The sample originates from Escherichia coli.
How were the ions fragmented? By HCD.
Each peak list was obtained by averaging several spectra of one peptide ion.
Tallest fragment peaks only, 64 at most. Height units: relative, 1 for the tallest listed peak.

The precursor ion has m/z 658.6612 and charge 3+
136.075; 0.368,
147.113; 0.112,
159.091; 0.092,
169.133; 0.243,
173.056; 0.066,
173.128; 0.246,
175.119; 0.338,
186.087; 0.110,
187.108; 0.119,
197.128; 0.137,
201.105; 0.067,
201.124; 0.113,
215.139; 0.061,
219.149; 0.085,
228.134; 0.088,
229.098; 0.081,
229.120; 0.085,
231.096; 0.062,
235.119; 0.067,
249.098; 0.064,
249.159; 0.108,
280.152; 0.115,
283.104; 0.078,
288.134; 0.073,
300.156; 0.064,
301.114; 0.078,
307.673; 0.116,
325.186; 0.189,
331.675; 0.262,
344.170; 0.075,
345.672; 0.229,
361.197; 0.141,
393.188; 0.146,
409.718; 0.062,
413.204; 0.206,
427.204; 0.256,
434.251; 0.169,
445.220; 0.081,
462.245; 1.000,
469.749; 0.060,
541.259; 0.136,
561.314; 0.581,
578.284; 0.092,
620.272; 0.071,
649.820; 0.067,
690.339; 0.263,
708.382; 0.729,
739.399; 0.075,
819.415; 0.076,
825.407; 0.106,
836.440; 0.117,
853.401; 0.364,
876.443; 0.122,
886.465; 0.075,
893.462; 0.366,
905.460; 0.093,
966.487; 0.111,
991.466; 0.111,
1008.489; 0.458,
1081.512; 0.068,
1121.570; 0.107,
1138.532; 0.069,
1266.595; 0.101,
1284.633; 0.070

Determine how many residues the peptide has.
Peptide length = 16 residues.

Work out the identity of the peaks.
| m/z | ion |
|---|---|
| 175.119 | y1+ +R |
| 361.197 | y2+ +W |
| 561.314 | y4+ +VT |
| 708.382 | y5+ +F |
| 836.440 | y6+ +Q |
| 893.462 | y7+ +G |
| 1008.489 | y8+ +D |
| 1121.570 | y9+ +I |
| 1284.633 | y10+ +Y |
| 197.128 | b2+ +PV |
| 325.186 | b3+ +Q |
| 462.245 | b4+ +H |
| 280.152 | b5++ +P |
| 690.339 | b6+ +M |
| 345.672 | b6++ |
| 853.401 | b7+ +Y |
| 427.204 | b7++ |
| 966.487 | b8+ +I |
| 1081.512 | b9+ +D |
| 541.259 | b9++ |
| 1138.532 | b10+ +G |
| 1266.595 | b11+ +Q |
| 344.170 | y2-NH3+ |
| 819.415 | y6-NH3+ |
| 409.718 | y6-H2O++ |
| 876.443 | y7-NH3+ |
| 991.466 | y8-NH3+ |
| 445.220 | b4-NH3+ |
| 169.133 | a2+ |
| 434.251 | a4+ |
| 825.407 | a7+ |
| 173.056 | int(DG) |
| 173.128 | int(VT-CO) |
| 186.087 | int(GQ) |
| 201.105 | int(PM-CO) |
| 201.124 | int(VT) |
| 228.134 | int(VQ) |
| 229.098 | int(PM) |
| 229.120 | int(ID) |
| 235.119 | int(HP) |
| 288.134 | int(TW) |
| 301.114 | int(DGQ) |
| 620.272 | int(PMYID) |
| 136.075 | imm Y |
| 159.091 | imm W |

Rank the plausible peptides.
{"PVQHPMYIDGQFVTWR": "secure"}

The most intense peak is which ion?
m/z 462.245 represents b4+, namely the first 4 residues (PVQH), charge 1+.

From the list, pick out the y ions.
y1, y2, y4, y5, y6, y7, y8, y9 and y10.